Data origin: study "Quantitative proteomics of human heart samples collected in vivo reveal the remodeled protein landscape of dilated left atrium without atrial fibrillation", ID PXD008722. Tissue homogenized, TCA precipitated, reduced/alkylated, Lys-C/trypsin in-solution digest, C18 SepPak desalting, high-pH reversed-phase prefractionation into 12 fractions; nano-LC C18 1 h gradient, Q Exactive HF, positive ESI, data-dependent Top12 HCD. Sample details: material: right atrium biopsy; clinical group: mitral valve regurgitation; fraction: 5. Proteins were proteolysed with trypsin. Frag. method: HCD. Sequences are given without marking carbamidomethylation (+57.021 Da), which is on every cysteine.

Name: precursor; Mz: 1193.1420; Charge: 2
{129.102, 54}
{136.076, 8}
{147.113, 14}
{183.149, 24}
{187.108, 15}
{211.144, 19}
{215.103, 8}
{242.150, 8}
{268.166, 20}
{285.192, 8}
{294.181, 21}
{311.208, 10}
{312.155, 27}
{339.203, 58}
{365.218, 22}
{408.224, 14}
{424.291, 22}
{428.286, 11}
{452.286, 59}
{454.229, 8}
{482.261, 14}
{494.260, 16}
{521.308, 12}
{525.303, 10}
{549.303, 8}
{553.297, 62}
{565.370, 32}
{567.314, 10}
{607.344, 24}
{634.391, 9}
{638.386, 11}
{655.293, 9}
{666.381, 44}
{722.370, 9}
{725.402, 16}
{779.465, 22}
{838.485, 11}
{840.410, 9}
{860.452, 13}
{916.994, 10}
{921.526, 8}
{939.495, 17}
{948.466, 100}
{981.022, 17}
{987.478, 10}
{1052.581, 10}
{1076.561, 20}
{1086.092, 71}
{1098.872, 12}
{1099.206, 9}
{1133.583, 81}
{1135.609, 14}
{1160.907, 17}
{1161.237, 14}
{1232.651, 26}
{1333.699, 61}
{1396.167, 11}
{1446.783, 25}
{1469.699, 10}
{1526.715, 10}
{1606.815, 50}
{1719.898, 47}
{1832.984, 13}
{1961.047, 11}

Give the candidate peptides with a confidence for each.
DVPIGAIICITVGKPEDIEAFK (almost certain)

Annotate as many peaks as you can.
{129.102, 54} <y1-H2O>
{136.076, 8} <unassigned>
{147.113, 14} <y1>
{183.149, 24} <int(PI-CO)>
{187.108, 15} <a2>
{211.144, 19} <int(PI)>
{215.103, 8} <b2>
{242.150, 8} <int(IGA)>
{268.166, 20} <int(PIG)>
{285.192, 8} <int(VGK)>
{294.181, 21} <y2>
{311.208, 10} <unassigned>
{312.155, 27} <b3>
{339.203, 58} <int(PIGA)>
{365.218, 22} <y3>
{408.224, 14} <unassigned>
{424.291, 22} <unassigned>
{428.286, 11} <unassigned>
{452.286, 59} <int(PIGAI)>
{454.229, 8} <unassigned>
{482.261, 14} <b5>
{494.260, 16} <y4>
{521.308, 12} <unassigned>
{525.303, 10} <a6>
{549.303, 8} <unassigned>
{553.297, 62} <b6>
{565.370, 32} <int(PIGAII)>
{567.314, 10} <unassigned>
{607.344, 24} <y5>
{634.391, 9} <unassigned>
{638.386, 11} <a7>
{655.293, 9} <int(PEDIEA)>
{666.381, 44} <b7>
{722.370, 9} <y6>
{725.402, 16} <unassigned>
{779.465, 22} <b8>
{838.485, 11} <unassigned>
{840.410, 9} <unassigned>
{860.452, 13} <y15 2+>
{916.994, 10} <y16 2+>
{921.526, 8} <unassigned>
{939.495, 17} <b9>
{948.466, 100} <y8>
{981.022, 17} <y18 2+>
{987.478, 10} <unassigned>
{1052.581, 10} <b10>
{1076.561, 20} <y9>
{1086.092, 71} <y20 2+>
{1098.872, 12} <unassigned>
{1099.206, 9} <unassigned>
{1133.583, 81} <y10>
{1135.609, 14} <unassigned>
{1160.907, 17} <unassigned>
{1161.237, 14} <unassigned>
{1232.651, 26} <y11>
{1333.699, 61} <y12>
{1396.167, 11} <unassigned>
{1446.783, 25} <y13>
{1469.699, 10} <unassigned>
{1526.715, 10} <unassigned>
{1606.815, 50} <y14>
{1719.898, 47} <y15>
{1832.984, 13} <y16>
{1961.047, 11} <y18>

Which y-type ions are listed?
y1, y2, y3, y4, y5, y6, y8, y9, y10, y11, y12, y13, y14, y15, y16, y18 and y20.

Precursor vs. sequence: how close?
Calc. m/z 1193.1403, error +1.4 ppm.

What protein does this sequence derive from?
Dihydrolipoyllysine-residue acetyltransferase component of pyruvate dehydrogenase complex, mitochondrial (DLAT, P10515), residues 156 to 177.

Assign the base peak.
Assignment for m/z 948.466: y8, i.e. the last 8 residues (PEDIEAFK), charge 1+.